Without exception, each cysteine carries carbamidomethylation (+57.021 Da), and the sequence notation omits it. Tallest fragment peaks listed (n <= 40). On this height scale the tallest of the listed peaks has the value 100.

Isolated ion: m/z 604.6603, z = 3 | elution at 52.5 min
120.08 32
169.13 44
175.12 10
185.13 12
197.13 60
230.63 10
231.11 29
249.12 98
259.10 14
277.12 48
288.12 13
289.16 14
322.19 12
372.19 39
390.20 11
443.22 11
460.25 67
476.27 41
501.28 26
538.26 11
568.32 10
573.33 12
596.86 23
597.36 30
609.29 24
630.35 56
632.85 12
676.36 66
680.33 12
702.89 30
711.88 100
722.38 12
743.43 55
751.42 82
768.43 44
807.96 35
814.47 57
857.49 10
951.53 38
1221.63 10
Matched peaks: y4 = 460.25, y4^2 = 230.63, y5 = 573.33, y6 = 630.35, y7 = 743.43, y8 = 814.47, y9 = 951.53, y9^2 = 476.27, y11^2 = 568.32, y12^2 = 632.85, y13^2 = 676.36, y14^2 = 711.88, y15^2 = 768.43, b2 = 277.12, b3 = 390.20, b2-H2O = 259.10, b3-H2O = 372.19, b4-H2O = 443.22, b12-H2O = 1221.63, a2 = 249.12, int(LA) = 185.13, int(ASE) = 288.12, int(ALH) = 322.19, immonium F = 120.08
Leading candidate: EFLASEALHALGIPSSR[+14.0157], probability 70% / something else, probability 30%
Observed mass: 1810.959 Da

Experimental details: Cleavage enzyme: trypsin. Instrument used: Orbitrap Exploris 480. Fragmentation used: HCD.